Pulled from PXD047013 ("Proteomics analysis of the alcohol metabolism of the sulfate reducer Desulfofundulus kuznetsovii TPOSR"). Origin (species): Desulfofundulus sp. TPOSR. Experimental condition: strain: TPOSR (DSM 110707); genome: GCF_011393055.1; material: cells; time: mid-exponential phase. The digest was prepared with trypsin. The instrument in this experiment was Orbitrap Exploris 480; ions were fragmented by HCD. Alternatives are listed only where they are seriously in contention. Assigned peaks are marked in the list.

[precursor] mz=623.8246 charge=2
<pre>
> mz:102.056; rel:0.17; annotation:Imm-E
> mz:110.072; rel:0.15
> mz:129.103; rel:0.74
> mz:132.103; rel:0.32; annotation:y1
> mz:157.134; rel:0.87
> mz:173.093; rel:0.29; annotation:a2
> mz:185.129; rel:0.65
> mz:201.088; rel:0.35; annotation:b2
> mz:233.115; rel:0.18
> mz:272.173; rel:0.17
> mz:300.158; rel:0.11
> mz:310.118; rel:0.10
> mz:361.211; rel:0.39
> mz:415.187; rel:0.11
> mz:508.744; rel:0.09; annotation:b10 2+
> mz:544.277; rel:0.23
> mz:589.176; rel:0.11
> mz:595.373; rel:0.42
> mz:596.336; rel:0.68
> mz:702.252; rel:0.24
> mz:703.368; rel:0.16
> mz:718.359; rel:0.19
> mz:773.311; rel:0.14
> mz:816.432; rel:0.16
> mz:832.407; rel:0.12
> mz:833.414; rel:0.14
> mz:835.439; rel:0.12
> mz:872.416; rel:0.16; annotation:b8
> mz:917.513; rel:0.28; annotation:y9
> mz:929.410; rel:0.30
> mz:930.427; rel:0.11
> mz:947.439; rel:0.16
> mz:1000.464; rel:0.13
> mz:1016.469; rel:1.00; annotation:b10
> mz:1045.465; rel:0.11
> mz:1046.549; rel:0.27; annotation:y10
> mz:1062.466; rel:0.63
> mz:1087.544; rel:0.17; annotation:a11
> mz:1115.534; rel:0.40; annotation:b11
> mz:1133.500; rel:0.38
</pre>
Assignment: AEETGRVESGVL
Conf.: 60%
Measured neutral mass: 1245.635 Da